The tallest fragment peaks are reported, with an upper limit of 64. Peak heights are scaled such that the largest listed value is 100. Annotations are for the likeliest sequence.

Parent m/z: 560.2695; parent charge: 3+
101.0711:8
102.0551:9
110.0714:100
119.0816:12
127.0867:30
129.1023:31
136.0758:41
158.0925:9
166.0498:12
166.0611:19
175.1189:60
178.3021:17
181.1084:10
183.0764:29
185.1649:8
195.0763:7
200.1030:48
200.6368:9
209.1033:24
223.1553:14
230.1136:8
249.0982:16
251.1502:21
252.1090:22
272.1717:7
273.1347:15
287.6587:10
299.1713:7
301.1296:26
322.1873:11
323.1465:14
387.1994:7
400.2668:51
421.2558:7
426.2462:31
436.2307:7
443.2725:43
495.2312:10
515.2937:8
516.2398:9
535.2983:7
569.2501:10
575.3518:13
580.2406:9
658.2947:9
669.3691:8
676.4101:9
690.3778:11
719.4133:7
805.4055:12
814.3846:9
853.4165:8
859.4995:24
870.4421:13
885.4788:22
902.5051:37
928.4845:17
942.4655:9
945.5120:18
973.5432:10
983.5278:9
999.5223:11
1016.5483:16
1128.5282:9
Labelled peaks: 110.07 is immonium H | 136.08 is immonium Y | 158.09 is y1-17 | 175.12 is y1 | 223.16 is a2 | 251.15 is b2 | 575.35 is y5 | 690.38 is y6 | 805.41 is y7 | 942.47 is y8 | 1128.53 is y10
Assignment: IHYHADHDDTVSIR (prob. 99%)
Modified residues: none; Neutral mass: 1677.787 Da

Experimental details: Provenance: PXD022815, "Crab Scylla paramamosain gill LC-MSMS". organism=Scylla paramamosain. enzyme=trypsin. The spectra come from Orbitrap Fusion Lumos, and fragmentation was by HCD.